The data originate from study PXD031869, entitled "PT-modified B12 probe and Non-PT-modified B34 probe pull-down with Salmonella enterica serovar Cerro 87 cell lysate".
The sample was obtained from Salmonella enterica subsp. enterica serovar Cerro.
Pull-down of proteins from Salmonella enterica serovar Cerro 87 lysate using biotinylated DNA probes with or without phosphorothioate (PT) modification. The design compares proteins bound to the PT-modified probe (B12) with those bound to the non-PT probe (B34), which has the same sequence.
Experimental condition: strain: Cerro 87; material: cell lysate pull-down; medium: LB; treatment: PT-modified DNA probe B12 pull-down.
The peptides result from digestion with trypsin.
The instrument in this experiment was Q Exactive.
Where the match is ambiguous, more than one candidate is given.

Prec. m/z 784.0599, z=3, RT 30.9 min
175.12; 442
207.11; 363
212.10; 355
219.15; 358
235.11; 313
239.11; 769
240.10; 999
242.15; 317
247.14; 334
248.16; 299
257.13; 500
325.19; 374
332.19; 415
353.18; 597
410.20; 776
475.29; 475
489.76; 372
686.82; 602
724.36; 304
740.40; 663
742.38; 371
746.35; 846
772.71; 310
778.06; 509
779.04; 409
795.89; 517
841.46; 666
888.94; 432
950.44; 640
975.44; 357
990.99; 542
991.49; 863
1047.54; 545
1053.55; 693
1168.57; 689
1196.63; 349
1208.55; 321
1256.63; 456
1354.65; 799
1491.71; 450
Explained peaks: 248.16 [y2 +TK], 475.29 [y4 +NL], 740.40 [y6 +HQ], 1053.55 [y9 +GQQ], 1168.57 [y10 +D], 1491.71 [y12 +HW], 746.35 [y12 2+], 795.89 [y13 2+ +V], 888.94 [y15 2+ +SV], 990.99 [y17 2+ +GF], 1047.54 [y18 2+ +L], 257.13 [b2 +QQ], 1354.65 [b12], 239.11 [b2-H2O], 240.10 [b2-NH3], 353.18 [b3-NH3], 410.20 [b4-NH3], 742.38 [b7-H2O], 841.46 [b8-H2O], 489.76 [b9-H2O 2+], 778.06 [parent-H2O 3+], 207.11 [int FS-CO], 235.11 [int FS], 242.15 [int QL], 991.49 [y17 2+ isotope]
Ranking:
* QQLGFSVVHWDGQQHQNLTK (0.99)
Modifications: none
Molecular formula: C104H156N32O31
Precursor error: -1.5 ppm
Matched intensity: 70%
Protein's organism: Salmonella enterica
Observed mass: 2349.158 Da
Residues the ladder does not order: G4-F5, S6-V7, H9-W10, H15-Q16, N17-L18, T19-K20